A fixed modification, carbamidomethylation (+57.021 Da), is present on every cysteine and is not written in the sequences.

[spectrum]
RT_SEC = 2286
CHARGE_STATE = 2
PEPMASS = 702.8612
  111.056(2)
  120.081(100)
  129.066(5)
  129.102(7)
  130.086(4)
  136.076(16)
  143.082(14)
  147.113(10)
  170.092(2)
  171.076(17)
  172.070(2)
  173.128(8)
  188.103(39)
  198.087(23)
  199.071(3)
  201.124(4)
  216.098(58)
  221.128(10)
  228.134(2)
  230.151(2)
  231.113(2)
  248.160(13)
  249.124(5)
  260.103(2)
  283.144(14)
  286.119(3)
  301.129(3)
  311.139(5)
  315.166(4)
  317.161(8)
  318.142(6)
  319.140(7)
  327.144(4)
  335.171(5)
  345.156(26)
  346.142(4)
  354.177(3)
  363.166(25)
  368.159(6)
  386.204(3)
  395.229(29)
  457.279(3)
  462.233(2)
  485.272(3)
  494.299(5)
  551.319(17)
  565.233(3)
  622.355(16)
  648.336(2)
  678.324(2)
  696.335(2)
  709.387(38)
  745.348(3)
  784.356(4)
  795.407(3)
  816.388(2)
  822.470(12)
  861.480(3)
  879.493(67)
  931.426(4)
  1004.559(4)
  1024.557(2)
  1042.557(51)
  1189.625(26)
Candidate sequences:
* NTFYGLSAGVFTK 0.99
Modifications: none
Precursor mass error: -0.5 ppm
Matched intensity: 86%
Cleavages seen: 11 of 12
Organism: Homo sapiens
Order taken from the database: N1-T2
Fragment matches: Imm-F = 120.081, int(AG) = 129.066, y1-H2O = 129.102, y1-NH3 = 130.086, Imm-Y = 136.076, y1 = 147.113, int(LS-CO) = 173.128, a2 = 188.103, b2-H2O = 198.087, b2-NH3 = 199.071, int(LS) = 201.124, b2 = 216.098, int(TF-CO) = 221.128, int(AGV) = 228.134, y2-H2O = 230.151, int(TF-H2O) = 231.113, y2 = 248.160, int(TF) = 249.124, int(FY-CO) = 283.144, int(FY) = 311.139, int(SAGV) = 315.166, a3 = 335.171, b3-H2O = 345.156, b3-NH3 = 346.142, b3 = 363.166, int(FYG) = 368.159, y3 = 395.229, y4 = 494.299, y5 = 551.319, y6 = 622.355, b6-H2O = 678.324, b6 = 696.335, y7 = 709.387, y8 = 822.470, y9-H2O = 861.480, y9 = 879.493, y10 = 1042.557, y11 = 1189.625

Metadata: The sample was taken from Homo sapiens. Recorded for this sample: run type: fraction series; strain: Hep3B; material: cells; health: hepatocellular carcinoma; method: Q Exactive, data-dependent LC-MS/MS; fraction: fraction 15. Fragmentation | HCD.